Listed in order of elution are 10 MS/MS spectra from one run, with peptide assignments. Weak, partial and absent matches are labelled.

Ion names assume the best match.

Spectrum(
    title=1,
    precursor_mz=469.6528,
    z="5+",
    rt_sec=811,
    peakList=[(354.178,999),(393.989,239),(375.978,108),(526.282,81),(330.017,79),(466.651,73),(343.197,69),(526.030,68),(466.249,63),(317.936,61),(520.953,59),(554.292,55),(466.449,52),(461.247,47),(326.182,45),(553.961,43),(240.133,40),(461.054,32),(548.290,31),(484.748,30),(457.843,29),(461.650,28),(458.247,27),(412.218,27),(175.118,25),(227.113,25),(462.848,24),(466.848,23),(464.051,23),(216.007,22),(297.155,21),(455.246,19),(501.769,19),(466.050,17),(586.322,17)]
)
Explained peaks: none
Sequence: unassigned
Measured neutral mass: 2343.228 Da

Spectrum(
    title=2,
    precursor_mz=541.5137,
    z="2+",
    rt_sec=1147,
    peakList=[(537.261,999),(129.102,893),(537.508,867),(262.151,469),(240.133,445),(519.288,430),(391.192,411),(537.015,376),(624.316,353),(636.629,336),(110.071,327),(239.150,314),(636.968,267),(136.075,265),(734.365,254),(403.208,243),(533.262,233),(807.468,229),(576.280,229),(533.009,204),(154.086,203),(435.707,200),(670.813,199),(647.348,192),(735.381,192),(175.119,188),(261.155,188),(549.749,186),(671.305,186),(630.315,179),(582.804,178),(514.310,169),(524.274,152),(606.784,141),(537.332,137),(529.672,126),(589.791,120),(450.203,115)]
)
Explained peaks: none
Sequence: none found
Measured neutral mass: 1081.013 Da

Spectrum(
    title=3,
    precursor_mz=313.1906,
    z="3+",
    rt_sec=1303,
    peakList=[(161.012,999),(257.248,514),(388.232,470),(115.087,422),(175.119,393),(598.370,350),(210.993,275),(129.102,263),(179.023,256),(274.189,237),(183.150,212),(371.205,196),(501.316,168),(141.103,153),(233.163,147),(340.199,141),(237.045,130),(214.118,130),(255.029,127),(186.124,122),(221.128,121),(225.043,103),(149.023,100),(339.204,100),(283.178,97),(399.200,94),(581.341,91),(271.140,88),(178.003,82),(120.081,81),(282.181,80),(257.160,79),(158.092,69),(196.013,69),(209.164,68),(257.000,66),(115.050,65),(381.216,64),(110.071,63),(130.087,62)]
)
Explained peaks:
| m/z | ion |
|---|---|
| 158.092 | y1-NH3+ |
| 175.119 | y1+ |
| 257.160 | y2-NH3+ |
| 274.189 | y2+ |
| 340.199 | b2+ |
| 371.205 | y3-NH3+ |
| 388.232 | y3+ |
| 501.316 | y4+ |
| 581.341 | y5-NH3+ |
| 598.370 | y5+ |
Sequence: PK[GG]PINVR
Certainty: 95%
Modified residues: a diglycine remnant of ubiquitin on K2 | Formula: C41H72N14O11 | Theoretical neutral mass: 936.5505 Da | Precursor mass error: -0.6 ppm | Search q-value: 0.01 | Measured neutral mass: 936.550 Da

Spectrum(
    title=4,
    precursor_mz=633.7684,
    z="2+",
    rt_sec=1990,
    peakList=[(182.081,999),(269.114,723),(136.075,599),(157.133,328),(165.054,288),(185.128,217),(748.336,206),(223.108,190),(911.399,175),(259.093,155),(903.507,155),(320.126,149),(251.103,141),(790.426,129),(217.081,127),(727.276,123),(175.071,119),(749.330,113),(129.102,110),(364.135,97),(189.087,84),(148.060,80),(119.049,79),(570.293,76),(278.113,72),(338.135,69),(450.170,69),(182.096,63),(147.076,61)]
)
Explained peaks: none
Sequence: no peptide assigned
Measured neutral mass: 1265.522 Da

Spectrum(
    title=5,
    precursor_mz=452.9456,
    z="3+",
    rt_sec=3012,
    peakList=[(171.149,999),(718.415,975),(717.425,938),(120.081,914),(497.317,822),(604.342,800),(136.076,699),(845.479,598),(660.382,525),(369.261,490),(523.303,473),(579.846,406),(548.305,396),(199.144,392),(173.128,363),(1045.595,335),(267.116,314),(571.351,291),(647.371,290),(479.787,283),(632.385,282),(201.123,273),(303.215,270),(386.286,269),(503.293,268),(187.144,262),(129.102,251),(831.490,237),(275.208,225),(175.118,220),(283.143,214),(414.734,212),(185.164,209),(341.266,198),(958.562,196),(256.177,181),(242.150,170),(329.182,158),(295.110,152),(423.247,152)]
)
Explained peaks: none
Sequence: unknown
Measured neutral mass: 1355.815 Da

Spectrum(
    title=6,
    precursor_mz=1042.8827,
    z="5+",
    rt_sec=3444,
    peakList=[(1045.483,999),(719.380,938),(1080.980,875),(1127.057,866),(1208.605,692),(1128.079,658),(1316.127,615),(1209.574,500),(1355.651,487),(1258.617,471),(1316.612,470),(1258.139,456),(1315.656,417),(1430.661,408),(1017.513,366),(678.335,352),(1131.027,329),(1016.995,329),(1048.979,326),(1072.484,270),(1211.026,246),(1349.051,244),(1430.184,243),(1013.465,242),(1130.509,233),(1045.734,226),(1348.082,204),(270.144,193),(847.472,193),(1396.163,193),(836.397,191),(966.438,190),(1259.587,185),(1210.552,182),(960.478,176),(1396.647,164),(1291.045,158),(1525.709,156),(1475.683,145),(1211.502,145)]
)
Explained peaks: none
Sequence: none found
Measured neutral mass: 5209.377 Da

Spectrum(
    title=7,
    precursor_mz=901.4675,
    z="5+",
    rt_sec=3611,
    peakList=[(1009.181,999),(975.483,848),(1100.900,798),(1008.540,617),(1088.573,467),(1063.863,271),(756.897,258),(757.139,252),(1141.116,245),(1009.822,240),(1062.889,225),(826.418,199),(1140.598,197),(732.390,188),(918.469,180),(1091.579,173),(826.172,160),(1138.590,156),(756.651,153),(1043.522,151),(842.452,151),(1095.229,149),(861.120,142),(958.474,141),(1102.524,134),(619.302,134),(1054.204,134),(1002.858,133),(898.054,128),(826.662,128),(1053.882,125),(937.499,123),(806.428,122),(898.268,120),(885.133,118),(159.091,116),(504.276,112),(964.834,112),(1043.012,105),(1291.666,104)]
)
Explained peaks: none
Sequence: no peptide assigned
Measured neutral mass: 4502.301 Da

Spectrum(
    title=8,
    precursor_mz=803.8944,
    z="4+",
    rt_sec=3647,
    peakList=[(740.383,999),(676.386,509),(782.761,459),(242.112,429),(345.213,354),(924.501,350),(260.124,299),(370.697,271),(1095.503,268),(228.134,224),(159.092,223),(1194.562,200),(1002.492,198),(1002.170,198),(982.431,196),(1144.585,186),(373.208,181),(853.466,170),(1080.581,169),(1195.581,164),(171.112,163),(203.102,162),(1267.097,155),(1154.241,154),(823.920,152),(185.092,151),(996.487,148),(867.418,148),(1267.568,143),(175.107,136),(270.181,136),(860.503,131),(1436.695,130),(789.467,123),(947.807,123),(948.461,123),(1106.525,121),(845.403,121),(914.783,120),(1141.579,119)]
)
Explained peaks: none
Sequence: no confident match
Measured neutral mass: 3211.548 Da
Several fragments fit a peptide of similar m/z: TTGIVLDSGDGVTHNVPIYEGYALPHAIM[Oxidation]R (4+, m/z 803.90): b2+ 203.102, b3+ 260.124, b4+ 373.208, y6+ 740.383, y7+ 853.466, y12+ 1436.695

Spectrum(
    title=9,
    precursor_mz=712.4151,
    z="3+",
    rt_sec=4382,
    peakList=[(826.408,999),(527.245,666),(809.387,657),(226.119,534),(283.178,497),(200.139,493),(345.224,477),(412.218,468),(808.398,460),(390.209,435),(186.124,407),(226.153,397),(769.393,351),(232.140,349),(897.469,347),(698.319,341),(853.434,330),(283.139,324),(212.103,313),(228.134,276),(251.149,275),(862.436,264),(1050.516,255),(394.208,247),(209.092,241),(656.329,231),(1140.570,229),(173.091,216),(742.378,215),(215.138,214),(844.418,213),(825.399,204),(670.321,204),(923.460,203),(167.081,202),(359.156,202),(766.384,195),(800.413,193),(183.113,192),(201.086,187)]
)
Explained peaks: none
Sequence: unidentified
Measured neutral mass: 2134.223 Da

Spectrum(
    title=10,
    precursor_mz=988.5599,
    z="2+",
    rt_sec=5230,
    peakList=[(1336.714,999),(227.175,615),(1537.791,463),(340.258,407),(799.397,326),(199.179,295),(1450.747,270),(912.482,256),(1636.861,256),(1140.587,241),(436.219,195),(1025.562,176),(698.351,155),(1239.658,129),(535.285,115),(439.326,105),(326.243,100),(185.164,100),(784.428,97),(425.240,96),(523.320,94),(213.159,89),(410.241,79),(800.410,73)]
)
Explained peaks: none
Sequence: unidentified
Measured neutral mass: 1975.105 Da

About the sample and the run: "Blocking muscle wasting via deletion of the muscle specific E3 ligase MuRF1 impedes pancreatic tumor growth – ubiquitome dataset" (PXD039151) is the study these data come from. Derived from Mus musculus. Tibialis anterior muscles pooled per group (3-6 mice), proteins extracted and trypsin digested, diGly (K-ε-GG) peptides enriched with the PTMScan Ubiquitin Remnant Motif kit, LC-MS/MS on Orbitrap Fusion Lumos. Digestion of the proteins employed trypsin. Note that the data were acquired on Orbitrap Fusion Lumos with HCD fragmentation.